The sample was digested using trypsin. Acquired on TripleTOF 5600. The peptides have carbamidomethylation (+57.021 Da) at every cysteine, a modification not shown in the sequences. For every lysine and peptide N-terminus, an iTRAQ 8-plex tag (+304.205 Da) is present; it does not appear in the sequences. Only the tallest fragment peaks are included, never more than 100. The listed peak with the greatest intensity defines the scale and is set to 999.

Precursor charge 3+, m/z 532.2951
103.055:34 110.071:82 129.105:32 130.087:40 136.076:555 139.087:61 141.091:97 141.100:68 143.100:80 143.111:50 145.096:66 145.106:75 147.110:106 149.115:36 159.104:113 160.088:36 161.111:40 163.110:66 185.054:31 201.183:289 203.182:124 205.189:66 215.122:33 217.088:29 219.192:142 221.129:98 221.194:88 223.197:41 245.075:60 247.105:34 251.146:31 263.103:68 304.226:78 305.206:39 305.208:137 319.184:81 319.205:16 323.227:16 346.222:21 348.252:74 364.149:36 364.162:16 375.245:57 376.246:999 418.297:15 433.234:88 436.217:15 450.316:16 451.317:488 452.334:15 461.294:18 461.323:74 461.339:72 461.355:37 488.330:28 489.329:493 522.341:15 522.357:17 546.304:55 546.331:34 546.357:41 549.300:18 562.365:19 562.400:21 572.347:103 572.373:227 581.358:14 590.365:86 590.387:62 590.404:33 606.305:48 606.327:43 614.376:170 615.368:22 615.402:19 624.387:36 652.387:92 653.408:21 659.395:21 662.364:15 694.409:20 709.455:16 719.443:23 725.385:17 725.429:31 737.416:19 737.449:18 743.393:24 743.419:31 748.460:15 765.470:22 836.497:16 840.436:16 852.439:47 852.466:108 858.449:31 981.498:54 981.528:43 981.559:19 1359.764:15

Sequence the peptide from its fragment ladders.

The precursor ion at m/z 532.2951 carries charge 3+, so its neutral mass is 1593.863 Da.

Here is the y series, read from the C-terminus and starting from water plus a proton (19.018):
y1 451.317: +432.299 = K(+304.21)
y2 614.376: +163.059 = Y
y3 743.419: +129.043 = E
y4 858.449: +115.030 = D
What is left from the last y ion to MH+: 736.42 = an unresolved gap

Reading the b ions from the N-terminus, with a proton (1.007) as the start:
b1 376.246: +375.239 = A with the terminal +304.21
b2 489.329: +113.083 = L/I
b3 590.387: +101.058 = T
b4 737.449: +147.062 = F
b5 852.466: +115.017 = D
b6 981.528: +129.062 = E
MH+ less water exceeds the last b ion by 595.33, corresponding to an unresolved gap

The match is ALTFDEYK (calculated mass 1593.886 Da). Note that the steps do not separate L from I.

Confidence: confident, 99%
Labelled peaks: 451.317: y1+, 614.376: y2+, 743.419: y3+, 858.449: y4+, 376.246: b1+, 489.329: b2+, 590.387: b3+, 737.449: b4+, 852.466: b5+, 981.528: b6+, 725.429: y3-H2O+, 840.436: y4-H2O+, 572.373: b3-H2O+, 719.443: b4-H2O+, 348.252: a1+, 461.339: a2+, 709.455: a4+, 245.075: DE internal, 263.103: FD internal, 364.149: TFD internal, 136.076: Y immonium, 305.208: cleaved tag